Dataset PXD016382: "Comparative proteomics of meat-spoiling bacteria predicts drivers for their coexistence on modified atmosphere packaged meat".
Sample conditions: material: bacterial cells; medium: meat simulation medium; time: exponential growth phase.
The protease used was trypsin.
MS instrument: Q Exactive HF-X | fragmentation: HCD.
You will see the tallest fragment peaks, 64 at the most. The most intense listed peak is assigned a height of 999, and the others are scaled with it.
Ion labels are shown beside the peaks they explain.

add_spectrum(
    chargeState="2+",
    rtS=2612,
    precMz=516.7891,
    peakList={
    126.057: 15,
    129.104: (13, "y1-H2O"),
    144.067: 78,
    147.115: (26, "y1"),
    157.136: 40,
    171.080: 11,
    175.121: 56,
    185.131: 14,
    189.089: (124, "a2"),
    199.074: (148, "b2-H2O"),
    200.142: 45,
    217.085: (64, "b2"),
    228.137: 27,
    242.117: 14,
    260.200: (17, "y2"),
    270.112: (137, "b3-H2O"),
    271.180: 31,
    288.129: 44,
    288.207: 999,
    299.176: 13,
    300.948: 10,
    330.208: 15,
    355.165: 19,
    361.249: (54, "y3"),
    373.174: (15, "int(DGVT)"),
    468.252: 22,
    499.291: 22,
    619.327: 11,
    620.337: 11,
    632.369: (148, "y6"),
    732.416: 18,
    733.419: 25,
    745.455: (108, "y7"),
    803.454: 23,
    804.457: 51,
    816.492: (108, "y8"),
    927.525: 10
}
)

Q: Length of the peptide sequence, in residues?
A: Its length is 10 residues.

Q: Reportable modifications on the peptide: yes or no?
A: No.

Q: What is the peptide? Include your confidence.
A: DTAIDGVTIK
Certainty: 0.99
Could also be: -

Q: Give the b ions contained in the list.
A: b2.

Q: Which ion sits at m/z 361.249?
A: Peak at m/z 361.249, assigned y3: the last 3 residues (TIK), charge 1+.